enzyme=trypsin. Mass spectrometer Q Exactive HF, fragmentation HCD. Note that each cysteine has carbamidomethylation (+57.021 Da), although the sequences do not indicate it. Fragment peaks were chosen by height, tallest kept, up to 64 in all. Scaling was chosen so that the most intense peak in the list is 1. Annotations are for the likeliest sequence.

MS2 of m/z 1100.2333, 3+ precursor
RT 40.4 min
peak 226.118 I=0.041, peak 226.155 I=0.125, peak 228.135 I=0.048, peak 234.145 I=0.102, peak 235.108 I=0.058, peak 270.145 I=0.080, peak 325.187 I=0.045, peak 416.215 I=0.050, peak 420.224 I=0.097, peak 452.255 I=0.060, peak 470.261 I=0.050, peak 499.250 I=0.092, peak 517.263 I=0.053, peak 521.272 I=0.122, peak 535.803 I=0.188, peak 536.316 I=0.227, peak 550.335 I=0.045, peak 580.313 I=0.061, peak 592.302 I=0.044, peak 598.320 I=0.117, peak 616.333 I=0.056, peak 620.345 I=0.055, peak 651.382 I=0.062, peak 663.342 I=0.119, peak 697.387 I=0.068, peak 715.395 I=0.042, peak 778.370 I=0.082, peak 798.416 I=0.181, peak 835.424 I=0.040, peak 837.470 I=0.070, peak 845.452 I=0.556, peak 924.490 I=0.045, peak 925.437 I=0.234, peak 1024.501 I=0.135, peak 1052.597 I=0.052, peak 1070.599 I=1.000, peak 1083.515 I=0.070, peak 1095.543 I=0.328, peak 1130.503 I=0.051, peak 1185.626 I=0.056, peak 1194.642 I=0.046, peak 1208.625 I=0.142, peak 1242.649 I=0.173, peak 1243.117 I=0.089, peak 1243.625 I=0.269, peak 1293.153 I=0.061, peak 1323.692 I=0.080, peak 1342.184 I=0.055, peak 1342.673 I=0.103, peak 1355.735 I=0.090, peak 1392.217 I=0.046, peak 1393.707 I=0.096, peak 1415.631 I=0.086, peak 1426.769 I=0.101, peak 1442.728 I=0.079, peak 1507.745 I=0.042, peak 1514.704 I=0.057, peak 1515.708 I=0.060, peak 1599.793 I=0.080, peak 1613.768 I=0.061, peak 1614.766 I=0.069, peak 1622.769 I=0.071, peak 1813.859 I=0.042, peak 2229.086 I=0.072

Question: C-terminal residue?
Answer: Lysine, written K.

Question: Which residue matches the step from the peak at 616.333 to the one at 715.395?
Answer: It works out to 99.062, which fits valine (V) (residue mass 99.068).

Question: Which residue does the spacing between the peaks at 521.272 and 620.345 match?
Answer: The peaks are 99.073 apart, matching valine (V) with residue mass 99.068.

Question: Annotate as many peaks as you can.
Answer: 234.145 [y2 +SK] | 420.224 [y3 +W] | 521.272 [y4 +T] | 620.345 [y5 +V] | 845.452 [y7 +PQ] | 1070.599 [y9 +PK] | 535.803 [y9^2] | 1185.626 [y10 +D] | 1242.649 [y11 +G] | 1355.735 [y12 +L] | 1426.769 [y13 +A] | 1243.117 [y22^2] | 1342.184 [y24^2 +VV] | 416.215 [b4] | 517.263 [b5 +T] | 616.333 [b6 +V] | 715.395 [b7 +V] | 1194.642 [b12] | 1323.692 [b13 +E] | 1599.793 [b15 +FE] | 2229.086 [b21] | 1052.597 [y9-18] | 270.145 [b3-18] | 499.250 [b5-18] | 598.320 [b6-18] | 697.387 [b7-18] | 226.118 [int(PQ)] | 226.155 [int(PK)] | 228.135 [int(VQ)] | 325.187 [int(PQV)] | 550.335 [int(PKPQV)] | 651.382 [int(PKPQVT)]

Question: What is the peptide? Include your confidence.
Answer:
  TSVQTVVVGHSVEFECLALGDPKPQVTWSK | 99%

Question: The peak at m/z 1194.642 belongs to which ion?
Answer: The ion at m/z 1194.642 is b12, corresponding to the first 12 residues (TSVQTVVVGHSV), charge 1+.